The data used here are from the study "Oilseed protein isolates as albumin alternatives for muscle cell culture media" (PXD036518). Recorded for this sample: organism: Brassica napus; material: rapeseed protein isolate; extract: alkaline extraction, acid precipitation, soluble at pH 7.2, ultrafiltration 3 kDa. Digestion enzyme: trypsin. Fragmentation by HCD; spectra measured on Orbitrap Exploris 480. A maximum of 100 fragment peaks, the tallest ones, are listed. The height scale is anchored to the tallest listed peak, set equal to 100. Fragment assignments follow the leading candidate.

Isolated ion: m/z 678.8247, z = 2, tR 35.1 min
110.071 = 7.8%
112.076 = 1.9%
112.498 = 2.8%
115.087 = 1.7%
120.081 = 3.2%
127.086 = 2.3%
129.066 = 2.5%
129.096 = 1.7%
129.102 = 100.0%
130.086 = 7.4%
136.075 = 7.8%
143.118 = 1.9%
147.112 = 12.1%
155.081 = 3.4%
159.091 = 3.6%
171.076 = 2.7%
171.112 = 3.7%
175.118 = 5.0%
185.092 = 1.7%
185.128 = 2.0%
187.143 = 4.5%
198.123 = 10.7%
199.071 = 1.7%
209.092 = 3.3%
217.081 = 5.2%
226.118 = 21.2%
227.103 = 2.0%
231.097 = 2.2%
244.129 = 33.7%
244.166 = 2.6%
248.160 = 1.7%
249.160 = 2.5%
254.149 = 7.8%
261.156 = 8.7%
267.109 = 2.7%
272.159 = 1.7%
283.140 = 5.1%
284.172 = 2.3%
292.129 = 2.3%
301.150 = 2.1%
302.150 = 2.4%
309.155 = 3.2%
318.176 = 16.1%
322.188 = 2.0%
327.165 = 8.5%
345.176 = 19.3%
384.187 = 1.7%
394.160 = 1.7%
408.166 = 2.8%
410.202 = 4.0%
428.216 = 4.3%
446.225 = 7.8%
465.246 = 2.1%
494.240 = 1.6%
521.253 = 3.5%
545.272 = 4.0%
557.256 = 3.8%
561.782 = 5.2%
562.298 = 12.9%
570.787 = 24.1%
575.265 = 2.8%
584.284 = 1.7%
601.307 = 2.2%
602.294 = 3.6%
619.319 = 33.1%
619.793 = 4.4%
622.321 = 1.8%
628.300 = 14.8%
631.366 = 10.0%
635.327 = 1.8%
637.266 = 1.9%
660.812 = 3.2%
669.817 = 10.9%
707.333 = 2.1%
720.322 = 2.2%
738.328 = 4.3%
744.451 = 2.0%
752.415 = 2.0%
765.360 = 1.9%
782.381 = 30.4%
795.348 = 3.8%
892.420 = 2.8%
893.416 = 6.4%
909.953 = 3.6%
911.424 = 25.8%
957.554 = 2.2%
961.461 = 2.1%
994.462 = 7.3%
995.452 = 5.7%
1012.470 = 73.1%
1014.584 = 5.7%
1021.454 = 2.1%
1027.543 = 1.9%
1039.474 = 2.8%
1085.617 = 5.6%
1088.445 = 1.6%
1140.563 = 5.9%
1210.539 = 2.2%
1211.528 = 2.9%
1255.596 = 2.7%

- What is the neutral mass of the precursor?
  First m/z − 1.00728, then × 2: 1355.635 Da.

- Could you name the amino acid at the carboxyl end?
  Residue: lysine (K).

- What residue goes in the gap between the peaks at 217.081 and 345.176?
  A gap of 128.095 fits lysine (K), residue mass 128.095.

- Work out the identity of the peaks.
  - 120.081: imm F
- 127.086: internal GP-28
- 129.102: y1-18
- 130.086: y1-17
- 136.075: imm Y
- 147.112: y1
- 155.081: internal GP
- 199.071: b2-18
- 217.081: b2
- 231.097: internal TE
- 244.129: y2-17
- 261.156: y2
- 301.150: y3-17
- 302.150: internal GPF
- 318.176: y3
- 327.165: b3-18
- 345.176: b3
- 394.160: internal TEY
- 428.216: b4-18
- 446.225: b4
- 465.246: y4
- 545.272: y5-17
- 557.256: b5-18
- 561.782: y10-18(2+)
- 562.298: y5
- 570.787: y10(2+)
- 575.265: b5
- 602.294: y6-17
- 619.319: y6
- 619.793: y11-17(2+)
- 628.300: y11(2+)
- 669.817: p-18(2+)
- 720.322: b6-18
- 738.328: b6
- 765.360: y7-17
- 782.381: y7
- 795.348: b7
- 893.416: y8-18
- 911.424: y8
- 994.462: y9-18
- 995.452: y9-17
- 1012.470: y9
- 1021.454: b9-18
- 1039.474: b9
- 1140.563: y10
- 1210.539: b11
- 1255.596: y11

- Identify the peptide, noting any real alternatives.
  TN[Deamidated]KTEYGPFGNK, 0.99